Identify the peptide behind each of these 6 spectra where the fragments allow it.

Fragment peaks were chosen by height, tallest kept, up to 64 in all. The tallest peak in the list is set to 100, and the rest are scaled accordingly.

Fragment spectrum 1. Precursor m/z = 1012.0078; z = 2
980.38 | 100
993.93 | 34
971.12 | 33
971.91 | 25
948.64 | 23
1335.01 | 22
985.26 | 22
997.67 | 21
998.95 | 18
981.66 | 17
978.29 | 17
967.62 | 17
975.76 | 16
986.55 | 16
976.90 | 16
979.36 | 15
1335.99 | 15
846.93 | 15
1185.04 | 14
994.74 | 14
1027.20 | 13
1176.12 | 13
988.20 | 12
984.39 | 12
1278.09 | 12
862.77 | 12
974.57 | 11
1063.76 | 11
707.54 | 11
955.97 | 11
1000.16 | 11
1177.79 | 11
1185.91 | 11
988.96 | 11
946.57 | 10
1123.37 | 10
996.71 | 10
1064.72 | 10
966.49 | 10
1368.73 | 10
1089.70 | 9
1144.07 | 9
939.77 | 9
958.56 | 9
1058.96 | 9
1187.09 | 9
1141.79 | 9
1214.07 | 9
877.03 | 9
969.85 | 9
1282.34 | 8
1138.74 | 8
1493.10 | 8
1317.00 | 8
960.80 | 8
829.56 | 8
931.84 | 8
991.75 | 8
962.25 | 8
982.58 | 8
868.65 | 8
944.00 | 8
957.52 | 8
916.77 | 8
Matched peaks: 707.54 is y6; 829.56 is b7-H2O; 862.77 is y15 2+; 948.64 is y8; 1063.76 is y9; 1064.72 is y9 isotope
Match: IWM(ox)ELGTLDQISESEKK (fairly high)

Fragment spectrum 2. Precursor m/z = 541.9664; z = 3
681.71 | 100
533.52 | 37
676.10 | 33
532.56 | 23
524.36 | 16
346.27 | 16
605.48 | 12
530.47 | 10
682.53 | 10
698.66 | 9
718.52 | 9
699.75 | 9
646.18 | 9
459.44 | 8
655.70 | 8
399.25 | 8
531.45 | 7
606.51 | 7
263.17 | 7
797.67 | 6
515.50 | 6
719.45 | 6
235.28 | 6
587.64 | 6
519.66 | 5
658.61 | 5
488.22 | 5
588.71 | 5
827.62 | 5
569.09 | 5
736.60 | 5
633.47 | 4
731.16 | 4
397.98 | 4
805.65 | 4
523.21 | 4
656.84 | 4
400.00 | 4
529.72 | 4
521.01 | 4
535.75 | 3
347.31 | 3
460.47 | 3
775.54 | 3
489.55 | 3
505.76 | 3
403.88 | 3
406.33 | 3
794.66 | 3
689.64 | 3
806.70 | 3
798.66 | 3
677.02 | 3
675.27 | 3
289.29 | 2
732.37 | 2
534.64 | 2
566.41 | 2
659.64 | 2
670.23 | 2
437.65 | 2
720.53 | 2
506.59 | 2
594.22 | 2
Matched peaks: 524.36 is y9 2+; 646.18 is y12 2+; 681.71 is y13 2+; 797.67 is y7; 798.66 is y7 isotope; 827.62 is b8
Match: YVADAGHIPIVLEAR (high)

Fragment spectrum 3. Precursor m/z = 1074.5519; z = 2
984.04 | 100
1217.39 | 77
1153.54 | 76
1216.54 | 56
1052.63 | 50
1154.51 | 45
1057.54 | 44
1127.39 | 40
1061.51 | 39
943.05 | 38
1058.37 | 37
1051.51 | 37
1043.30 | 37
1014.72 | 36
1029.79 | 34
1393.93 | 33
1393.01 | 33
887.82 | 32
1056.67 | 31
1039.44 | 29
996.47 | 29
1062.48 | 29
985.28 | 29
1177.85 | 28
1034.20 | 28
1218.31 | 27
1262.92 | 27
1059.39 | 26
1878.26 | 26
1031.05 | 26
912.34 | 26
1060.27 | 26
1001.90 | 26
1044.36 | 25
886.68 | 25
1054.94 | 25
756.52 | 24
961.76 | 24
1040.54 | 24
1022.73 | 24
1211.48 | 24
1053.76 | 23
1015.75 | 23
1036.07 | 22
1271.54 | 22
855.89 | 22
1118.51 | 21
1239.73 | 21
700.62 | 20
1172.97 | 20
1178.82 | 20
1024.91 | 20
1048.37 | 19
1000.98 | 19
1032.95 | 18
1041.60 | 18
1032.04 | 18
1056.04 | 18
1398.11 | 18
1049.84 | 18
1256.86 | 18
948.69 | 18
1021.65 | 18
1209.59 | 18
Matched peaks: 700.62 is y6; 756.52 is b7; 886.68 is y8; 912.34 is y16 2+; 961.76 is y17 2+; 1014.72 is y9; 1015.75 is y9 isotope; 1177.85 is y10; 1178.82 is y10 isotope; 1262.92 is b11; 1393.01 is y12; 1393.93 is y12 isotope
Match: LIVIGM(ox)ISQYQGEGGWQPR (fairly high)

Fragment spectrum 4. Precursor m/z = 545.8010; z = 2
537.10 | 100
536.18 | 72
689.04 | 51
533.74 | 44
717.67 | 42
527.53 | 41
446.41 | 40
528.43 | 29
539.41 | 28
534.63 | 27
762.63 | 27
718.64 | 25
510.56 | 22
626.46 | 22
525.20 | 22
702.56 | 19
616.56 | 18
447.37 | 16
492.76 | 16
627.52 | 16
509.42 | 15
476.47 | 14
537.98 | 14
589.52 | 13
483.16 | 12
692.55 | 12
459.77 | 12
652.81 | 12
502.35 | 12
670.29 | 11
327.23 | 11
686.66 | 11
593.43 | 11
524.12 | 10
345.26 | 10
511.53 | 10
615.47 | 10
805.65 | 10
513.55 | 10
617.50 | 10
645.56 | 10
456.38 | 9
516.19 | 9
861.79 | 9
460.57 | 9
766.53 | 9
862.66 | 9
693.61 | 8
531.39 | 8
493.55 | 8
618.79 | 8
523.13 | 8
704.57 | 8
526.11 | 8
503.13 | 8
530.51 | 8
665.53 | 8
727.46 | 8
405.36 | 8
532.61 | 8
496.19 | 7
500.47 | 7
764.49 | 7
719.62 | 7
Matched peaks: 446.41 is y4; 447.37 is y4 isotope; 537.10 is prec-H2O 2+; 593.43 is y5
Match: ATILVM(ox)GDVR (medium)

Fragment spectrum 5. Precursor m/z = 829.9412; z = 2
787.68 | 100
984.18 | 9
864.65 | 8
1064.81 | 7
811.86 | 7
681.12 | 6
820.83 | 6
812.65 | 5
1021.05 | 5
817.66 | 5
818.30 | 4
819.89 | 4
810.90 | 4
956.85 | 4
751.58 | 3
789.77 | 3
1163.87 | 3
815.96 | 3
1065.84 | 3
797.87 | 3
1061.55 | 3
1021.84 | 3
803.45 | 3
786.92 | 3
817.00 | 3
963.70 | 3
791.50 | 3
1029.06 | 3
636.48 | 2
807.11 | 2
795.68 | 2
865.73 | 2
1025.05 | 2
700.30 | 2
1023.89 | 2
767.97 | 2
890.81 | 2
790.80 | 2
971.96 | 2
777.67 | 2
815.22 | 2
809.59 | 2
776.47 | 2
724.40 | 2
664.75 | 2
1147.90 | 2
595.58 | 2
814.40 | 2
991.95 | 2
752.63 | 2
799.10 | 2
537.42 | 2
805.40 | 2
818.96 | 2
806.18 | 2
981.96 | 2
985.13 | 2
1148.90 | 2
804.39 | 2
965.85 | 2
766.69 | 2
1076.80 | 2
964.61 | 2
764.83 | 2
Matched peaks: 595.58 is b6; 636.48 is y6; 751.58 is y7; 752.63 is y7 isotope; 777.67 is b8-H2O; 795.68 is b8; 864.65 is y8; 865.73 is y8 isotope; 890.81 is b9-H2O; 963.70 is y9; 964.61 is y9 isotope; 1023.89 is b10; 1064.81 is y10; 1065.84 is y10 isotope; 1163.87 is y11
Match: APVDLVTVLDVSGSMR (fairly high)

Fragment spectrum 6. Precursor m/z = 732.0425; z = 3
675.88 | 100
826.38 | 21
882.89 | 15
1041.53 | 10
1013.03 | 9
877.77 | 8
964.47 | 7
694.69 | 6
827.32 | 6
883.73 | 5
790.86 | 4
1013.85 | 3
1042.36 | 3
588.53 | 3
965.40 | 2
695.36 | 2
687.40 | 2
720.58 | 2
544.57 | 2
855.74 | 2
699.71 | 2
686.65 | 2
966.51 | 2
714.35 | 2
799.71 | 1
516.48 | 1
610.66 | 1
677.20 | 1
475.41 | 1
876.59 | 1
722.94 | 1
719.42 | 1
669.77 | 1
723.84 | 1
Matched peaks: 694.69 is y18 3+; 790.86 is y13 2+; 826.38 is y14 2+; 882.89 is y15 2+; 964.47 is y16 2+
Match: LGPYIADTVYLINQAYHDK (fairly high)

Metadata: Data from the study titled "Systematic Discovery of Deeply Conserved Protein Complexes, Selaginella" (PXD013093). Sample origin: Selaginella moellendorffii. Peptides were produced with trypsin as the protease. Instrument for these spectra: Orbitrap Fusion Lumos. Fragment m/z values are accurate only to about 0.5.